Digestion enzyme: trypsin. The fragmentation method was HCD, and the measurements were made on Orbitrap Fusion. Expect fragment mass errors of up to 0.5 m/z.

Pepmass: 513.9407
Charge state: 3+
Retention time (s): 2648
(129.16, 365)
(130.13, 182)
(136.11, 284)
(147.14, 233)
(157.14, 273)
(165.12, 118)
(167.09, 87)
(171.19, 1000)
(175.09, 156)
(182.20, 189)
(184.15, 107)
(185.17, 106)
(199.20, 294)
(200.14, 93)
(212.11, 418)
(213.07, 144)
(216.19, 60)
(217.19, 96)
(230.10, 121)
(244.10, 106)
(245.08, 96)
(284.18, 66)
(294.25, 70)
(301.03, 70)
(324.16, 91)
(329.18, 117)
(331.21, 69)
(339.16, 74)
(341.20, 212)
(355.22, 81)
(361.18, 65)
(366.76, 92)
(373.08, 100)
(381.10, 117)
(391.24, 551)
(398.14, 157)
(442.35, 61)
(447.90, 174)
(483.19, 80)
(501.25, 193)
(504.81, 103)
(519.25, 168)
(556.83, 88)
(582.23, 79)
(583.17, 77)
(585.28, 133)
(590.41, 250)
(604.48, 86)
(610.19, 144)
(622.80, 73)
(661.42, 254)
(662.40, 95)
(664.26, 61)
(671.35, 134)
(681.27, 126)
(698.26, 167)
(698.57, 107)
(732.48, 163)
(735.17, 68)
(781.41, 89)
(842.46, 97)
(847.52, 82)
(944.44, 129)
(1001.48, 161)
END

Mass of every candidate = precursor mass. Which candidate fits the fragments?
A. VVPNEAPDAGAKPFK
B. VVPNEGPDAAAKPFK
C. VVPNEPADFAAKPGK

Answer B: VVPNEGPDAAAKPFK.

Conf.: near certain
Interpreted peaks:
- 129.16: y1-H2O
- 147.14: y1
- 171.19: a2
- 199.20: b2
- 294.25: y2
- 331.21: y6^2
- 366.76: y7^2
- 391.24: y3
- 501.25: y10^2 or y4-H2O
- 519.25: y4
- 590.41: y5
- 622.80: y12^2
- 661.42: y6
- 662.40: y6 iso1
- 671.35: y13^2
- 732.48: y7
- 847.52: y8
- 944.44: y9
- 1001.48: y10